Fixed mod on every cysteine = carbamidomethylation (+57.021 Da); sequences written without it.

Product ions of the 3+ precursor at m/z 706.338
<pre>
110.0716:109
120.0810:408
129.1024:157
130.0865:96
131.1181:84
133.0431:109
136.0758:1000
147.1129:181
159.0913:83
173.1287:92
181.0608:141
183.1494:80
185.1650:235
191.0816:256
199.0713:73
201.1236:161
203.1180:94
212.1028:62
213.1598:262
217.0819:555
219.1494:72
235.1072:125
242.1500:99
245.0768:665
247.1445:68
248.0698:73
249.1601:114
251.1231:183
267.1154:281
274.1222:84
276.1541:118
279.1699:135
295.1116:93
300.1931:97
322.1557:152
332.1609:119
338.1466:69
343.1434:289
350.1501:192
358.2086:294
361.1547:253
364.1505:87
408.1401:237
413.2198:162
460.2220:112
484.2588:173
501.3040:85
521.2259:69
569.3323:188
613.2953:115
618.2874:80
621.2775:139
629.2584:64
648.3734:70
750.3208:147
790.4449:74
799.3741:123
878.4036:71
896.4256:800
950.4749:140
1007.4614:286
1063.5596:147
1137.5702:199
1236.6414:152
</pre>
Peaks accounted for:
ion	m/z
y1 +K	147.1129
y2 +E	276.1541
y3 +H	413.2198
y5 +EA	613.2953
y6 +W	799.3741
y7 +P	896.4256
y9 +IQ	1137.5702
y10 +V	1236.6414
b2 +DE	245.0768
b3 +Y	408.1401
b4 +L	521.2259
y1-H2O	129.1024
y1-NH3	130.0865
y8-NH3	1007.4614
a2	217.0819
int(SI-CO)	173.1287
int(IV-CO)	185.1650
int(SI)	201.1236
int(IV)	213.1598
int(IQ)	242.1500
int(CS)	248.0698
int(LC)	274.1222
int(SIV)	300.1931
int(EAH)	338.1466
int(LCS-H2O)	343.1434
int(LCS)	361.1547
int(CSIV)	460.2220
int(PWEAH)	621.2775
int(PWEAHE)	750.3208
immonium H	110.0716
immonium C(cam)	133.0431
immonium Y	136.0758
immonium W	159.0913
Peptide candidates: {"DEYLCSIVIQPWEAHEK": 0.99}
Elemental formula: C95H141N23O30S
Monoisotopic mass: 2115.9935 Da
Explained intensity: 64%
Bonds covered: 11 of 16
Measured neutral mass: 2115.992 Da
Order not fixed by the main ion series: D1-E2, C5-I7, I9-Q10, E13-A14

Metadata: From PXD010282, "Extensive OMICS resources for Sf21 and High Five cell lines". Species in the dataset: Spodoptera frugiperda and Trichoplusia ni. The sample: strain: Sf21; material: cells; extract: tryptic peptides, high pH reversed-phase prefractionated; method: MaxQuant Andromeda peak list, HCD FTMS. Digestion of the proteins employed trypsin. The software merged each recognised isotope cluster into one peak at charge 1.